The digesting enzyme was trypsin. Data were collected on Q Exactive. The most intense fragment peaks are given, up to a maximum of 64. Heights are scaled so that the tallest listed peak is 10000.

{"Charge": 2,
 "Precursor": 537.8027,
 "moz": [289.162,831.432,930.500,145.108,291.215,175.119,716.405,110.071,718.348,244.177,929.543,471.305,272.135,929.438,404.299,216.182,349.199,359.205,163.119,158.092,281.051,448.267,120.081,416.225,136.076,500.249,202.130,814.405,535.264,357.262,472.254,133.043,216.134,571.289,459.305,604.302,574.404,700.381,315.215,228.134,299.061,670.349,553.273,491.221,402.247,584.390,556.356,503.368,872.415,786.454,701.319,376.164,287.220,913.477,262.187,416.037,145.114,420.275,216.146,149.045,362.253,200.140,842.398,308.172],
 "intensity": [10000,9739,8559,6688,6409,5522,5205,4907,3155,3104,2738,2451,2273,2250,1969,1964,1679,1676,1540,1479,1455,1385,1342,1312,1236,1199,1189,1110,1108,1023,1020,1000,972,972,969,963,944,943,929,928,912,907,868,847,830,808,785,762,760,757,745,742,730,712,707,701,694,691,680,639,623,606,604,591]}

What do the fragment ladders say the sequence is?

From precursor m/z 537.8027 and charge 2+, the neutral mass comes to 1073.591 Da.

Beginning at water plus a proton (19.018), read the y ions from the C-terminus:
y1 175.119: +156.101 = R
y2 289.162: +114.043 = N
y4 491.221: +202.059 = perhaps A + M, or D + S (order unknown)
y5 604.302: +113.081 = L/I
y6 718.348: +114.046 = N
y7 831.432: +113.084 = L/I
MH+ - last y ion: 243.17 = V with the terminal +144.10

Starting from a proton (1.007), the b series reads from the N-terminus:
b1 244.177: +243.170 = V with the terminal +144.10
b2 357.262: +113.085 = L/I
b3 471.305: +114.043 = N
b4 584.390: +113.085 = L/I
b6 786.454: +202.064 = perhaps A + M, or D + S (order unknown)
Beyond the last b ion, up to the whole peptide (MH+, less water): 270.13 = perhaps N + R (order unknown)

Together the steps give (+144.10)-VLNL<gap 202.064>NR, with each open stretch written as its mass. L is written for L/I.

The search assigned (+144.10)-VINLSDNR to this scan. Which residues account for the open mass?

- SD: calculated 202.059, observed 202.064
Total: 1073.595 Da calculated, 1073.591 Da from the precursor.

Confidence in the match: 90%
Alternative assignments: (+144.10)-VLNLSDNR (5%)
Annotated peaks, assuming the first: {"145.11": "cleaved tag", "158.09": "y1-NH3", "175.12": "y1", "216.18": "a1", "244.18": "b1", "272.14": "y2-NH3", "289.16": "y2", "357.26": "b2", "471.31": "b3", "491.22": "y4", "584.39": "b4", "604.30": "y5", "701.32": "y6-NH3", "718.35": "y6", "786.45": "b6", "814.41": "y7-NH3", "831.43": "y7"}